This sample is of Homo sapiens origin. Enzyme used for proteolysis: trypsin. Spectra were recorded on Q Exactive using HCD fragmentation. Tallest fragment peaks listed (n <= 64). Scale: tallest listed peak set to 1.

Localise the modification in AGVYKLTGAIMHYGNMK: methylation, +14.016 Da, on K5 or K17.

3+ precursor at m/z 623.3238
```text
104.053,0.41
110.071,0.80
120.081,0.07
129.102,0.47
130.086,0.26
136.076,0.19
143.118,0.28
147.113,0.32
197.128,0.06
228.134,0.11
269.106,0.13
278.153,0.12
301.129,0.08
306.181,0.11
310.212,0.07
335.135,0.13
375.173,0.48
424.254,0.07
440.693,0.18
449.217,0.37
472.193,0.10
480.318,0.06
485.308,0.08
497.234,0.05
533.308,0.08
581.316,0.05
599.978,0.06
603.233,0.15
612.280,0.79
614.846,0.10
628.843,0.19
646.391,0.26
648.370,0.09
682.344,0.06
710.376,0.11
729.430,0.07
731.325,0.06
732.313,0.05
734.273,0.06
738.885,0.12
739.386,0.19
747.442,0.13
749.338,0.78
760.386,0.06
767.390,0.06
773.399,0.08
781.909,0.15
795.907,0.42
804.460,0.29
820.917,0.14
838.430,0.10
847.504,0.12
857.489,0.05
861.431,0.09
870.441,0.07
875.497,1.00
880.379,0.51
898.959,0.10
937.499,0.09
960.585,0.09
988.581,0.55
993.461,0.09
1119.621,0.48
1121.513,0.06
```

y5+ at 612.280, y6+ at 749.338 and b9+ at 875.497: consistent with K5, not with K17. Site = K5; peptide = AGVYK(+14.02)LTGAIMHYGNMK.

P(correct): 90%
Ions assigned: y1+ +K 147.113, y2+ +M 278.153, y4+ +GN 449.217, y5+ +Y 612.280, y6+ +H 749.338, y6++ 375.173, y7+ +M 880.379, y7++ 440.693, y8+ +I 993.461, y8++ 497.234, y10+ +GA 1121.513, y13++ +K(+14.02)LT 739.386, y14++ +Y 820.917, y16++ +GV 898.959, b3+ +AGV 228.134, b5+ +YK(+14.02) 533.308, b6+ +L 646.391, b7+ +T 747.442, b8+ +G 804.460, b9+ +A 875.497, b10+ +I 988.581, b11+ +M 1119.621, b12++ +H 628.843, b13++ +Y 710.376, b14++ +G 738.885, b15++ +N 795.907, b16++ +M 861.431, y1-H2O+ 129.102, y1-NH3+ 130.086, y6-NH3+ 732.313, b7-H2O+ 729.430, b9-H2O+ 857.489, a9+ 847.504, a10+ 960.585, internal MH 269.106, internal HY 301.129, internal YK(+14.02) 306.181, internal YGN 335.135, internal HYGN 472.193, immonium M 104.053, immonium H 110.071, immonium Y 136.076